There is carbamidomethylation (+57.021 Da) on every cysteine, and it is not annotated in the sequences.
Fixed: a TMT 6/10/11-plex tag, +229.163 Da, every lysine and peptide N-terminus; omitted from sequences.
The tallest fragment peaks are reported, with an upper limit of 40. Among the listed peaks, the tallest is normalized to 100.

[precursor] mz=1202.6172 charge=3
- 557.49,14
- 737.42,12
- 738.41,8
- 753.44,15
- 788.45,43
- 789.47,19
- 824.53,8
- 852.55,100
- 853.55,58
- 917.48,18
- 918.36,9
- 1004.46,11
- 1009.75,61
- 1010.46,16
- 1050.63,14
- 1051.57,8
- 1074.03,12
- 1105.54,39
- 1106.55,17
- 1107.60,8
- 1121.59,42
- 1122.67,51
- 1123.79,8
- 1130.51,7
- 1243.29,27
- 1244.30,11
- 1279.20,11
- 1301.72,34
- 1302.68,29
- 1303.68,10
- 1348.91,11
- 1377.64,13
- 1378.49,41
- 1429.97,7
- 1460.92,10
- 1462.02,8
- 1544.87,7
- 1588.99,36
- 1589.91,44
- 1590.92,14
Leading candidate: TPEPVVPTAPELQPSTSTDQPVTSEPTSQVTR 99%
Mods: only the fixed ones; Chemical formula: C152[13C]4H254N39[15N]O57; Mass error: -0.4 ppm; Intensity explained: 74%; Cleavages seen: 14 of 31; Source protein: Mediator of DNA damage checkpoint protein 1 (MDC1, Q14676); Residues: 1157-1188
Identified fragments: 753.44 -> b5, 788.45 -> y7, 789.47 -> y7 isotope, 824.53 -> a6, 852.55 -> b6, 853.55 -> b6 isotope, 917.48 -> y8, 918.36 -> y8 isotope, 1004.46 -> y9, 1009.75 -> y19^2+, 1050.63 -> b8, 1051.57 -> b8 isotope, 1105.54 -> y10, 1106.55 -> y10 isotope, 1121.59 -> b9, 1130.51 -> y21^2+, 1243.29 -> y23^2+, 1301.72 -> y12, 1302.68 -> y12 isotope, 1377.64 -> y26^2+, 1460.92 -> b12, 1462.02 -> b12 isotope, 1544.87 -> y14, 1588.99 -> b13, 1589.91 -> y30^2+

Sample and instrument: In terms of species, the sample is from Homo sapiens. The study used BioID2 proximity labeling in intact cells to find proteins that selectively interact with the GTP-bound (active) form of Gαi1. Biotinylated proteins from cells expressing BioID2-tagged Gαi1 constructs, including a constitutively active mutant, were compared by TMT 10-plex quantitative proteomics. All conditions are multiplexed in one pooled, fractionated sample. The protease here was trypsin. Fragment spectra were generated by CID and measured on Orbitrap Fusion. Fragments were measured at unit resolution, so match them within 0.5 m/z.